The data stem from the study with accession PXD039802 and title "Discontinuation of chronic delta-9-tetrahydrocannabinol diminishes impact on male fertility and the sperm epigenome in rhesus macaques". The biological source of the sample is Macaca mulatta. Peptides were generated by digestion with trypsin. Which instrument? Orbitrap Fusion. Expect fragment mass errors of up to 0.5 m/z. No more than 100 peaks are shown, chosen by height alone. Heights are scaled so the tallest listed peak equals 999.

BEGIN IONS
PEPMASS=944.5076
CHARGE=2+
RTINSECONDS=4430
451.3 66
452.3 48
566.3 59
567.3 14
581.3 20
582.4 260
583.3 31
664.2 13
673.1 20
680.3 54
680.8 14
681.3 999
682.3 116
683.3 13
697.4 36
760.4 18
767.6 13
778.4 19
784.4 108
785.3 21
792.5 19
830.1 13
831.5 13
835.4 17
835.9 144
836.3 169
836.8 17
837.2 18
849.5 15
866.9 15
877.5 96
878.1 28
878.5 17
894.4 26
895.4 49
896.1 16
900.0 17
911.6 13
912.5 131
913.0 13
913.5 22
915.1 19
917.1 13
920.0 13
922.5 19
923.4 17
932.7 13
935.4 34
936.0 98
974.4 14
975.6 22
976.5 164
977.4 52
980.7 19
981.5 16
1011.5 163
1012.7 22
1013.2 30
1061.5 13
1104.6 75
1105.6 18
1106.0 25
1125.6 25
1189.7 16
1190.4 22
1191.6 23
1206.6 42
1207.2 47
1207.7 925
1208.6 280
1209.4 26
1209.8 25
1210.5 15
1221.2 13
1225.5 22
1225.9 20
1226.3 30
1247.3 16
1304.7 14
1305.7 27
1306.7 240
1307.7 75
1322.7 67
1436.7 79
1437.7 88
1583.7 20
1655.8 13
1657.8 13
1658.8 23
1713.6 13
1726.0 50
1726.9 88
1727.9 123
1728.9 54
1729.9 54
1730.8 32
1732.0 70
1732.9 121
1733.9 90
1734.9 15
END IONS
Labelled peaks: 451.3 -> y1 +K[TMTpro]; 582.4 -> y2 +M; 697.4 -> y3 +D; 784.4 -> y4 +S; 912.5 -> y5 +Q; 1011.5 -> y6 +V; 1207.7 -> y8 +PV; 1322.7 -> y9 +D; 1436.7 -> y10 +N; 452.3 -> b1 +[TMTpro]-F; 566.3 -> b2 +N; 681.3 -> b3 +D; 877.5 -> b5 +PV; 976.5 -> b6 +V; 1104.6 -> b7 +Q; 1191.6 -> b8 +S; 1306.7 -> b9 +D; 1437.7 -> b10 +M; 680.3 -> y3-NH3; 895.4 -> y5-NH3; 1305.7 -> y9-NH3; 567.3 -> b2 M+1; 583.3 -> y2 M+1; 682.3 -> b3 M+1; 785.3 -> y4 M+1; 977.4 -> b6 M+1; 1105.6 -> b7 M+1; 1208.6 -> y8 M+1; 1307.7 -> b9 M+1
Suggested sequence: [TMTpro]-FNDPVVQSDMK[TMTpro] 0.99
Mods: a TMTpro tag on the N-terminus and a TMTpro tag on K11; Molecular formula: C71[13C]14H136N16[15N]4O25S; Bonds covered: 9 of 10; Neutral mass: 1887.001 Da; Order taken from the database: P4-V5